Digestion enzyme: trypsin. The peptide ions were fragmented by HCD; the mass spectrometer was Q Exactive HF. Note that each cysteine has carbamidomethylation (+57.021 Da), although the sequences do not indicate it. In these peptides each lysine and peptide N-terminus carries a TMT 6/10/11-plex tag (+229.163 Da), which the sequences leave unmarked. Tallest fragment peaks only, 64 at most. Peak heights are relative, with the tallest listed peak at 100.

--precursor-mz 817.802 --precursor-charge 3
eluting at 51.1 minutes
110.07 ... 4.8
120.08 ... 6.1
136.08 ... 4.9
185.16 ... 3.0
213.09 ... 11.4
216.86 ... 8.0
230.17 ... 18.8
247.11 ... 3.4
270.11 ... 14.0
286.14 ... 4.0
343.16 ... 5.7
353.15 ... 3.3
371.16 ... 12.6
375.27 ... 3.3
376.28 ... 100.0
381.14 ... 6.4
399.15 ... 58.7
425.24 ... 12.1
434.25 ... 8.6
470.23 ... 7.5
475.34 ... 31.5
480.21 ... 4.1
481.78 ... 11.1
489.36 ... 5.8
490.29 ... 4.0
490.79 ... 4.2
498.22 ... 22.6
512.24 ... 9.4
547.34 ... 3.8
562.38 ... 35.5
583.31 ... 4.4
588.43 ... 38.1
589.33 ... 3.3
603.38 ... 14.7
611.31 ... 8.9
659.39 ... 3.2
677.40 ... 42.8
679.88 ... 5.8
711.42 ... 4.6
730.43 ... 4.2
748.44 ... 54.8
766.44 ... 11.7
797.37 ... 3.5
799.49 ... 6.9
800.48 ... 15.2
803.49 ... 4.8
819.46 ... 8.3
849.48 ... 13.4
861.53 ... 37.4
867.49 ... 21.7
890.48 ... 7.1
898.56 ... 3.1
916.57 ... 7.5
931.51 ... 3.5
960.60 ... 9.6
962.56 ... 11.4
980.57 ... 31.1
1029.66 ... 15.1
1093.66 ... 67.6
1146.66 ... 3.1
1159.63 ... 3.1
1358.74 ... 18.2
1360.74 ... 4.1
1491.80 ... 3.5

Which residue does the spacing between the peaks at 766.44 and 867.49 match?
Difference 101.05, in line with threonine (T) (residue mass 101.05).

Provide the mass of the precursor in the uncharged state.
First m/z − 1.00728, then × 3: 2450.384 Da.

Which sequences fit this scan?
M(+15.99)LIYTILPDGEVIADSVK - 99%

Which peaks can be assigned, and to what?
136.08 [imm(Y)], 213.09 [int. PD], 230.17 [tag ion], 270.11 [int. PDG], 286.14 [int. GEV], 376.28 [y1], 399.15 [int. PDGE], 475.34 [y2], 490.29 [b2], 498.22 [int. PDGEV], 562.38 [y3], 603.38 [b3], 611.31 [int. PDGEVI], 659.39 [y4-H2O], 677.40 [y4], 679.88 [y11²⁺], 730.43 [y5-H2O], 748.44 [y5], 766.44 [b4], 803.49 [b5-CH4SO], 849.48 [b5-H2O], 861.53 [y6], 867.49 [b5], 916.57 [b6-CH4SO], 960.60 [y7], 962.56 [b6-H2O], 980.57 [b6], 1029.66 [b7-CH4SO], 1093.66 [b7], 1146.66 [y9], 1358.74 [y11], 1491.80 [b11]

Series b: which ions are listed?
b2, b3, b4, b5, b6, b7 and b11.

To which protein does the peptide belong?
Alpha-1-inhibitor 3 (A1i3, P14046), residues 540 to 557; the same sequence is also encoded elsewhere (other genes: 4).